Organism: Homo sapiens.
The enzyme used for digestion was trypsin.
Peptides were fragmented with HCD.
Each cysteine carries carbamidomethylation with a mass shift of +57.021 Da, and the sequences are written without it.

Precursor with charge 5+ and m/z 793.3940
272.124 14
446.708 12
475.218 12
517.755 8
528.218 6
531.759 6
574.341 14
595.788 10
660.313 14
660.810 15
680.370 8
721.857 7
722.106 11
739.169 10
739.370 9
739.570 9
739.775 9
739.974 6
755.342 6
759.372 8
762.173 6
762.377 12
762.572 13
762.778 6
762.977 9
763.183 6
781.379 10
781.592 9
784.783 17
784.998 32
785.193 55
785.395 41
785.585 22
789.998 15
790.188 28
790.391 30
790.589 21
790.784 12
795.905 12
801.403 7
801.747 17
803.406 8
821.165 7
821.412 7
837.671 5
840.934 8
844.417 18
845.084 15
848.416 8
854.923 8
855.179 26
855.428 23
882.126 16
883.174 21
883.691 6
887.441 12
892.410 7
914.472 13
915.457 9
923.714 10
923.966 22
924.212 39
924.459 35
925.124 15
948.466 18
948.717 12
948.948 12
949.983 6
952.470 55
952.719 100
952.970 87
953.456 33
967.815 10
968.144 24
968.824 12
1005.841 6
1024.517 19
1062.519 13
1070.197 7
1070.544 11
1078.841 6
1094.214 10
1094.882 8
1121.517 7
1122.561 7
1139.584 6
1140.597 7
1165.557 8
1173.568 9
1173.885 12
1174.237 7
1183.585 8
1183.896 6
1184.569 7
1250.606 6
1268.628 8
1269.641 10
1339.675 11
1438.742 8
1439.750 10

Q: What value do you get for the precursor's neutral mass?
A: 3961.934 Da [(m/z − 1.00728) × 5].

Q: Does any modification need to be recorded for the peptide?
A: Yes, the peptide bears carbamylation on the N-terminus.

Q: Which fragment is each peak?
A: 968.144 = b25+++ | 1024.517 = y26+++ | 844.417 = y21+++ | 948.466 = y7 | 882.126 = y22+++ | 925.124 = y23+++ | 660.810 = b11++ iso1 | 789.998 = prec-NH3^5 | 574.341 = y4 | 660.313 = b11++ | 272.124 = b2 | 762.572 = y32^5 iso2 | 1062.519 = b9 | 762.377 = y32^5 iso1 | 475.218 = b8++ | 446.708 = b7++ | 887.441 = y15-H2O++ | 781.379 = b13++ | 739.169 = y31^5 | 967.815 = y24+++ | 595.788 = b10++ | 1269.641 = y32+++ | 739.775 = y31^5 iso3 | 739.370 = y31^5 iso1 | 739.570 = y31^5 iso2 | 680.370 = y11++ | 854.923 = b14++ | 892.410 = b7 | 801.403 = y20+++ | 1070.197 = y27+++ | 1139.584 = y29+++ | 531.759 = b9++ | 755.342 = b6 | 762.778 = y32^5 iso3 | 762.173 = y32^5 | 1005.841 = b26+++

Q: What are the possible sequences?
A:
1) (carb)-IDFQHAHGLQELEFIRGHSDTEAARLCVDQWLK (99%)